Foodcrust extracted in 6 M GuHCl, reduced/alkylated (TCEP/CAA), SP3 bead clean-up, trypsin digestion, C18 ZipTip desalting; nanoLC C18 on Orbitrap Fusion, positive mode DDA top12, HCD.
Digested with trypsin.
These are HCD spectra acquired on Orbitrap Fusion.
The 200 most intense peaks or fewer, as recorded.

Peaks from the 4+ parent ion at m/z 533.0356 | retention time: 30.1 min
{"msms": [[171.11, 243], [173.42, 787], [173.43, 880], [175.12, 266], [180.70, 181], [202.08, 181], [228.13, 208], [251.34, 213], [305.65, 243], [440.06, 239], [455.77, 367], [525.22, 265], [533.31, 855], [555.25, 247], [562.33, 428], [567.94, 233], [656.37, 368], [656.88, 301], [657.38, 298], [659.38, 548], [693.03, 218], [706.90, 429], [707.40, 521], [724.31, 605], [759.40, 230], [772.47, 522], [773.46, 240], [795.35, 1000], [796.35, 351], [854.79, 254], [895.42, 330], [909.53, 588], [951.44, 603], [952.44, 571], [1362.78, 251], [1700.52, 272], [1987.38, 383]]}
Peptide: INTDTTATSTTLHINEIKR
How sure: good
Competing matches: none
Mods: none
Elemental formula: C89H153N27O33
Theoretical neutral mass: 2128.1124 Da
Matched intensity: 30%
Bond coverage: 8 of 18
Precursor neutral mass: 2128.113 Da
Annotation: [(909.53, "y7+"), (659.38, "y5+"), (772.47, "y6+"), (707.40, "y12++ 13C"), (706.90, "y12++"), (562.33, "y9++"), (656.37, "y11++"), (656.88, "y11++ 13C"), (657.38, "y11++ 13C2"), (175.12, "y1+"), (228.13, "b2+")]